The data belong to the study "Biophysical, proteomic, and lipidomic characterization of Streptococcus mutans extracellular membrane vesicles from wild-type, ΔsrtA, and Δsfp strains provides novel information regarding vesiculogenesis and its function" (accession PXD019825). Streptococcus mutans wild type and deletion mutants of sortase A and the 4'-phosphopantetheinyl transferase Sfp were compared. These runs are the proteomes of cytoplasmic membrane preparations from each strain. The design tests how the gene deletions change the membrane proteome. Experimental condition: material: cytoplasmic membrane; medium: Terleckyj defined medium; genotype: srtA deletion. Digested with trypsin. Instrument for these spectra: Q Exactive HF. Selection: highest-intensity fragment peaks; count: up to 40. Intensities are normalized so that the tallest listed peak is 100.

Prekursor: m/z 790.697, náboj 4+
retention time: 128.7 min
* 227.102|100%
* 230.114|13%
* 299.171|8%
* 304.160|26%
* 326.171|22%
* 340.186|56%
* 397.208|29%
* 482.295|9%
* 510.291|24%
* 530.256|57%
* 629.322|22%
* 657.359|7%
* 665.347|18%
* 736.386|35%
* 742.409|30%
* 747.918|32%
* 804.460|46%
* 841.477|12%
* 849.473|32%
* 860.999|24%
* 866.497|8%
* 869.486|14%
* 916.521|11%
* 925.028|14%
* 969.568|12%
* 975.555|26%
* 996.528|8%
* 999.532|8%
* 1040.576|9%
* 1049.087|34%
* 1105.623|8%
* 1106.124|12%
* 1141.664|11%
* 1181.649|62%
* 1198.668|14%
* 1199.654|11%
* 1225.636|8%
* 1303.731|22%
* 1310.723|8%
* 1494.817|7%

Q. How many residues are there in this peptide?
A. 28 residues long.

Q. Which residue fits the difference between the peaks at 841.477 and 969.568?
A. Measured gap 128.091 versus residue mass 128.095: a match to lysine (K).

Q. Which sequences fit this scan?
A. LTPELPLDAIFTQILGQKPDKVIVPEER - 0.99

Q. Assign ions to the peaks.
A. 227.102 (PE internal), 230.114 (TQ internal), 299.171 (LGQ internal), 304.160 (y2), 326.171 (PLD internal), 340.186 (PEL internal), 397.208 (PLDA internal), 510.291 (PLDAI internal), 530.256 (y4), 629.322 (y5), 657.359 (PLDAIF internal), 665.347 (PELPLD internal), 742.409 (y6), 747.918 (y13²⁺), 804.460 (y14²⁺), 841.477 (y7), 860.999 (y15²⁺), 869.486 (y23³⁺), 916.521 (y16-NH3²⁺), 925.028 (y16²⁺), 969.568 (y8), 975.555 (y17²⁺), 1040.576 (y18-NH3²⁺), 1049.087 (y18²⁺), 1105.623 (y19²⁺), 1106.124 (y19²⁺ isotope), 1181.649 (y10), 1198.668 (y21²⁺), 1303.731 (y23²⁺), 1494.817 (y13)